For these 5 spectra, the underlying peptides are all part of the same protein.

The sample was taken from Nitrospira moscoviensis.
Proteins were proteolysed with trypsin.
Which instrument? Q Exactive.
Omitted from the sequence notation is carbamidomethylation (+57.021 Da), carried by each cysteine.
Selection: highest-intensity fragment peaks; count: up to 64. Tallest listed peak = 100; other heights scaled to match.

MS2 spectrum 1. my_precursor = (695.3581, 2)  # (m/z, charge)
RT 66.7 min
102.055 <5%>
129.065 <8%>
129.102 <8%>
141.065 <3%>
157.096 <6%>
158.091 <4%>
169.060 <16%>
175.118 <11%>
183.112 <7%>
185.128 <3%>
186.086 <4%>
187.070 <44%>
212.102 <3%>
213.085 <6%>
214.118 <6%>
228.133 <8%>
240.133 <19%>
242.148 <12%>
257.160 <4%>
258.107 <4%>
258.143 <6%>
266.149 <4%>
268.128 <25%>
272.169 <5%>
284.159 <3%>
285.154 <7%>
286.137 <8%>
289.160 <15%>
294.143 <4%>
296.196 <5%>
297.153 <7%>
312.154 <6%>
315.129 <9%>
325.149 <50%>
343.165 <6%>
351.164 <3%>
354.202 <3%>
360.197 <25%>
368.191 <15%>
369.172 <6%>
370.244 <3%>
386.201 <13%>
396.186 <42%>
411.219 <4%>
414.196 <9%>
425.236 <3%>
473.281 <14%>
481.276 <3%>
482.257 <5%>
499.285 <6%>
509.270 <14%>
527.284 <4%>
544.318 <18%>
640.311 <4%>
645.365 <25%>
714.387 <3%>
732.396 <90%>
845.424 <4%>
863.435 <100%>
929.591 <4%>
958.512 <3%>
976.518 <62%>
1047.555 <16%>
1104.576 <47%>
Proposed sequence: EGVGALMSTAIAGGR (confidence 99%)
Ion assignments: 863.435 y9, 732.396 y8, 976.518 y10, 325.149 b4-H2O, 1104.576 y12, 187.070 b2, 396.186 b5-H2O, 360.197 y4, 268.128 b3-H2O, 645.365 y7, 544.318 y6, 1047.555 y11, 169.060 b2-H2O, 289.160 y3, 509.270 b6-H2O, 473.281 y5, 386.201 a5, 242.148 GAL internal, 175.118 y1, 414.196 b5, 228.133 VGA internal, 129.065 GA internal, 129.102 GV-CO internal, 286.137 b3, 285.154 GVGA internal, 499.285 a6, 157.096 GV internal, 214.118 GVG internal, 258.143 a3, 102.055 a1, 158.091 y1-NH3, 527.284 b6, 845.424 y9-H2O, 640.311 b7-H2O, 186.086 AGG internal, 714.387 y8-H2O, 958.512 y10-H2O, 185.128 AL internal

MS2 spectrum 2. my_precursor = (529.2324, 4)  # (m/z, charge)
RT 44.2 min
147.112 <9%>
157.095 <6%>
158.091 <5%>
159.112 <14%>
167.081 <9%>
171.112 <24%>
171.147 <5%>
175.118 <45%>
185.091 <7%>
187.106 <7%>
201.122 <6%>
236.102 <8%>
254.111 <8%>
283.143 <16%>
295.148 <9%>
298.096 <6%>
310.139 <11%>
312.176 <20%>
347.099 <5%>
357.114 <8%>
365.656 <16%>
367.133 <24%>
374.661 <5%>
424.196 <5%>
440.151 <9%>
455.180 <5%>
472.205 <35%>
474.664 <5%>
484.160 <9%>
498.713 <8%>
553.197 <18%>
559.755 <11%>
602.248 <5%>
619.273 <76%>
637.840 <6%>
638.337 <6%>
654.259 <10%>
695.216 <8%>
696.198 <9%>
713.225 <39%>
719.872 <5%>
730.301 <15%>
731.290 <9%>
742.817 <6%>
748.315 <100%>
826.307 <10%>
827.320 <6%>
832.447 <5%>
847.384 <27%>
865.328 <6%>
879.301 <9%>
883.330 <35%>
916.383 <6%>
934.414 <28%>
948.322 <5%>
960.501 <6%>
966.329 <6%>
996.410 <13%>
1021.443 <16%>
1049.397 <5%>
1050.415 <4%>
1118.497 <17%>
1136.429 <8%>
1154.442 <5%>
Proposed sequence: LGICGEHGGDPSSVEFCHR (confidence 99%)
Ion assignments: 748.315 y5, 619.273 y4, 175.118 y1, 472.205 y3, 934.414 y7, 847.384 y6, 171.112 b2, 367.133 HGGD internal, 312.176 y2, 1118.497 y9, 365.656 y5-H2O^2, 1021.443 y8, 730.301 y5-H2O, 159.112 SV-CO internal, 996.410 b10, 559.755 y9^2, 310.139 y4^2, 167.081 PS-H2O internal, 295.148 y2-NH3, 731.290 y5-NH3, 484.160 CGEH internal, 498.713 b10^2, 187.106 SV internal, 185.091 PS internal, 157.095 PS-CO internal, 742.817 y13^2, 298.096 CH internal, 347.099 CGE internal, 374.661 y5^2, 158.091 y1-NH3, 424.196 y6^2, 602.248 y4-NH3, 455.180 y3-NH3

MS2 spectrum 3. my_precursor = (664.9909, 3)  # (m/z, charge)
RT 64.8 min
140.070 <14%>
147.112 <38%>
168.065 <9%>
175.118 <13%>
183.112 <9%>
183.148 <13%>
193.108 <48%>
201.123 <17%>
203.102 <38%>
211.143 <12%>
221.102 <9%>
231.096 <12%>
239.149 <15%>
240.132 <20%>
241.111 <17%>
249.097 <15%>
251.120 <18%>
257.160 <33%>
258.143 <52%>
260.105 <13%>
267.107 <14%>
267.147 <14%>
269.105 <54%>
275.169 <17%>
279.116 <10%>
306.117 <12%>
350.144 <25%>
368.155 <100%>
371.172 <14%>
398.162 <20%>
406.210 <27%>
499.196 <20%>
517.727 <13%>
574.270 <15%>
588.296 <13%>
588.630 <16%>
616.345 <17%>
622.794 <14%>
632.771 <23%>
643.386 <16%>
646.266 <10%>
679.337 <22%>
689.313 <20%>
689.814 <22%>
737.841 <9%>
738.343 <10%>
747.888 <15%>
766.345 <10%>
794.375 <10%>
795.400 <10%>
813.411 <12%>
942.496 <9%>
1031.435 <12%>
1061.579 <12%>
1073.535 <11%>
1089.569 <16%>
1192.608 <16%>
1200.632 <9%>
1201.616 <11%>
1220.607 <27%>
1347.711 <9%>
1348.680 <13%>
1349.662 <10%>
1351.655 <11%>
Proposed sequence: TEHMFFAEDRIPIMQK (confidence 99%)
Ion assignments: 368.155 b3, 258.143 y2-NH3, 147.112 y1, 203.102 a2, 257.160 y2-H2O, 406.210 y3, 350.144 b3-H2O, 632.771 b10^2, 689.814 b11^2 isotope, 689.313 b11^2, 499.196 b4, 616.345 y5, 275.169 y2, 588.630 y14^3 isotope, 747.888 y12^2, 588.296 y14^3, 231.096 b2, 813.411 y13^2, 646.266 b5, 794.375 b13^2, 738.343 b12^2 isotope, 737.841 b12^2, 1200.632 y10, 1347.711 y11

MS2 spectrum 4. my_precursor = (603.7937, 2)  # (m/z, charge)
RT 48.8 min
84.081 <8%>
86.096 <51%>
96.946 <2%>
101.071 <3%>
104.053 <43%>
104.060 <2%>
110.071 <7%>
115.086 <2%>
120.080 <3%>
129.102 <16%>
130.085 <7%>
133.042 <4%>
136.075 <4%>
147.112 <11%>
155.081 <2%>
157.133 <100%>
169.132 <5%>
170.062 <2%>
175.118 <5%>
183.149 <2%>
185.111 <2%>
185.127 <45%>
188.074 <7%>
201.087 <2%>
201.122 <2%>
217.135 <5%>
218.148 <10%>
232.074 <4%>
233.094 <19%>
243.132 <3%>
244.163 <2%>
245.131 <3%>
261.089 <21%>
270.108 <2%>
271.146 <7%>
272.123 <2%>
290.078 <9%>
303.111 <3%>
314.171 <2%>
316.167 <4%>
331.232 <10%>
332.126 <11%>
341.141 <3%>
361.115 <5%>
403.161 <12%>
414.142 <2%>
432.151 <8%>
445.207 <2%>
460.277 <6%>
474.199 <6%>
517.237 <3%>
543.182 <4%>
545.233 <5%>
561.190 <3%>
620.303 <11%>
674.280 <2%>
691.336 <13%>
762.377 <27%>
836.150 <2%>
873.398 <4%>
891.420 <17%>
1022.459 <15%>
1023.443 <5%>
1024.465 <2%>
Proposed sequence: AIMEAACELAK (confidence 99%)
Ion assignments: 157.133 a2, 86.096 immonium L/I, 185.127 b2, 104.053 immonium M, 762.377 y7, 261.089 ME internal, 233.094 ME-CO internal, 891.420 y8, 129.102 y1-H2O, 1022.459 y9, 691.336 y6, 403.161 CEL internal, 147.112 y1, 620.303 y5, 332.126 MEA internal, 331.232 y3, 218.148 y2, 290.078 CE internal, 432.151 EAAC internal, 84.081 immonium K-NH3, 130.085 y1-NH3, 460.277 y4, 474.199 ACEL internal, 361.115 ACE internal, 217.135 IM-CO internal, 133.042 immonium C(cam), 232.074 AC internal, 316.167 b3, 243.132 EL internal, 303.111 AAC internal, 245.131 IM internal, 314.171 ELA internal, 445.207 b4, 272.123 EAA internal, 201.087 EA internal, 201.122 y2-NH3

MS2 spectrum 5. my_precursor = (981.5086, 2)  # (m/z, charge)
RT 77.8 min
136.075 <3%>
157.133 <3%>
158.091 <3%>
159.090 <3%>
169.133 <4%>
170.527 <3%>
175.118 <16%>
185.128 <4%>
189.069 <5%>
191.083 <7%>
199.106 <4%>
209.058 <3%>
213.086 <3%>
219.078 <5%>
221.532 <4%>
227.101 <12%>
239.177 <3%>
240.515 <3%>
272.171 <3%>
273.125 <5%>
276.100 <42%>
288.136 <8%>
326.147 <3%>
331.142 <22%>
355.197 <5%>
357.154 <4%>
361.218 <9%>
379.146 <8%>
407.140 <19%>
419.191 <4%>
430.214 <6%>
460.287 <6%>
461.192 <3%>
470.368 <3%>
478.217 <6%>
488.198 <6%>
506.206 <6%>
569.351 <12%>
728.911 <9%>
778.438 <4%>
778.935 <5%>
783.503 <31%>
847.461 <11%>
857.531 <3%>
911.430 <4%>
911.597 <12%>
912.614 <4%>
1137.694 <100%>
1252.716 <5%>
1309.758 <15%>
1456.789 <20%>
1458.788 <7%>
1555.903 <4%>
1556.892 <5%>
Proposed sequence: SMGMVFGDPEKPLLVSVR (confidence 99%)
Ion assignments: 1137.694 y10, 276.100 b3, 783.503 y7, 1456.789 y13, 407.140 b4, 175.118 y1, 1309.758 y12, 227.101 PE internal, 569.351 y10^2, 911.597 y8, 361.218 y3, 728.911 y13^2, 288.136 GMV internal, 379.146 a4, 191.083 a2, 488.198 b5-H2O, 506.206 b5, 460.287 y4, 189.069 MG internal, 355.197 PEK internal, 1252.716 y11, 219.078 b2, 778.935 y14^2 isotope, 419.191 VFGD internal, 1555.903 y14, 778.438 y14^2, 199.106 PE-CO internal, 158.091 y1-NH3, 213.086 DP internal

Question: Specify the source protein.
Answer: Pyruvate, phosphate dikinase (ppdK, A0A0K2GF53).

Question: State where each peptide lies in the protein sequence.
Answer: SMGMVFGDPEKPLLVSVR (80-97), TEHMFFAEDRIPIMQK (580-595), AIMEAACELAK (709-719), EGVGALMSTAIAGGR (831-845), LGICGEHGGDPSSVEFCHR (853-871).

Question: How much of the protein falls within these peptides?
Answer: Coverage by residue: 79 of 935 (8%).